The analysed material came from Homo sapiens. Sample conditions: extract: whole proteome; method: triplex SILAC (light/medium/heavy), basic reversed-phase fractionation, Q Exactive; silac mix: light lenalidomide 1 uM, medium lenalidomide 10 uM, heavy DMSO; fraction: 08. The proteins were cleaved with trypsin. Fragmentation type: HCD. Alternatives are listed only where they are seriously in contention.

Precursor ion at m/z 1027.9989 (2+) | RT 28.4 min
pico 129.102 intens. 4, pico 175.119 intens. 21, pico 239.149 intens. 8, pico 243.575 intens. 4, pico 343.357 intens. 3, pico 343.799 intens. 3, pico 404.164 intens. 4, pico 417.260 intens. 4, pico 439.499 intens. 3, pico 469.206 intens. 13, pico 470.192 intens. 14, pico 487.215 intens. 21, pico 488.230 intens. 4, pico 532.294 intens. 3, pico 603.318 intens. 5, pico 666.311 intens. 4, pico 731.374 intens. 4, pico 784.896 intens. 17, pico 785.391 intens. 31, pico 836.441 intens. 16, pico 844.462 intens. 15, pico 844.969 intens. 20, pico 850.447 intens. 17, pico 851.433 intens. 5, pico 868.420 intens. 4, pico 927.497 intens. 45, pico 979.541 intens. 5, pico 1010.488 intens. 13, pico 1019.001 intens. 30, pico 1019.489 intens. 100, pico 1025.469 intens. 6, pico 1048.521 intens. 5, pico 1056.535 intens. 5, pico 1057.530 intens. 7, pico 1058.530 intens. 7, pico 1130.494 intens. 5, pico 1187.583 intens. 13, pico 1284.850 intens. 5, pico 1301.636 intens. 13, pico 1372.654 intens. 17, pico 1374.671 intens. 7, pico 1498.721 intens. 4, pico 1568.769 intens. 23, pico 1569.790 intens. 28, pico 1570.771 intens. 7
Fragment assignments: 175.119 -> y1 | 417.260 -> y3 | 603.318 -> y5 | 731.374 -> y6 | 927.497 -> y8 | 1056.535 -> y9 | 1187.583 -> y10 | 1301.636 -> y11 | 1372.654 -> y12 | 1568.769 -> y14 | 784.896 -> y14 2+ | 487.215 -> b4 | 868.420 -> b8 | 239.149 -> b2-H2O | 469.206 -> b4-H2O | 470.192 -> b4-NH3 | 666.311 -> b6-NH3 | 1019.001 -> p-H2O 2+ | 1019.489 -> p-NH3 2+ | 785.391 -> y14 2+ 13C
Top candidate: QKDDPVANMEPVQGENKR
Reliability: 0.99
Lower-ranked matches: nothing close
PTMs: none | Precursor error: -0.9 ppm | Cleavages seen: 10 of 17 | Source protein: Dynein axonemal assembly factor 10 (DNAAF10, Q96MX6) | Protein positions: 148-165 | Protein's organism: Homo sapiens | Observed mass: 2053.983 Da | Stretches of unproven order: Q1-D4, P5-V6, P11-V12, G14-E15, N16-K17